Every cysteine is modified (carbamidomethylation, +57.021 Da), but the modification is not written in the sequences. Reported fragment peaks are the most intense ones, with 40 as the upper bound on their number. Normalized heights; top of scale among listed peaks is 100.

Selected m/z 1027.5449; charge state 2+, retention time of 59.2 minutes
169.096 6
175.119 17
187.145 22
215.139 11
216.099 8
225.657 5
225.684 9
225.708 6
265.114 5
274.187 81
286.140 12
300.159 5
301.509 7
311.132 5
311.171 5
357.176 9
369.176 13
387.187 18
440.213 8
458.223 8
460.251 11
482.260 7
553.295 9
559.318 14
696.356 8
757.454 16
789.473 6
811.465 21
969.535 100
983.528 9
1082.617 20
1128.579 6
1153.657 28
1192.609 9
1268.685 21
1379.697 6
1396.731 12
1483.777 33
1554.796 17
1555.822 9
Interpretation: TIGDLASQDALPDVVVADVR
Match probability: 0.99
PTMs: none | Precursor error: +3.0 ppm | Intensity explained: 77% | Protein: Response regulator transcription factor (OGH68_21410, A0ABY6IC37) | Location: 44-63
Matched peaks: 175.12: y1 | 187.15: a2 | 215.14: b2 | 216.10: internal SQ | 274.19: y2 | 286.14: internal IGD | 357.18: internal GDLA | 369.18: b4-H2O | 387.19: b4 | 460.25: y4 | 482.26: b5-H2O | 553.30: b6-H2O | 559.32: y5 | 757.45: y7 | 969.54: y9 | 1082.62: y10 | 1153.66: y11 | 1268.69: y12 | 1396.73: y13 | 1483.78: y14 | 1554.80: y15

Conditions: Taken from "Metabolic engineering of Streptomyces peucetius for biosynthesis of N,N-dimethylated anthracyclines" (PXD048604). Species of origin: Streptomyces peucetius subsp. caesius. Digestion was done with trypsin. MS2 spectra: HCD, acquired on Q Exactive HF.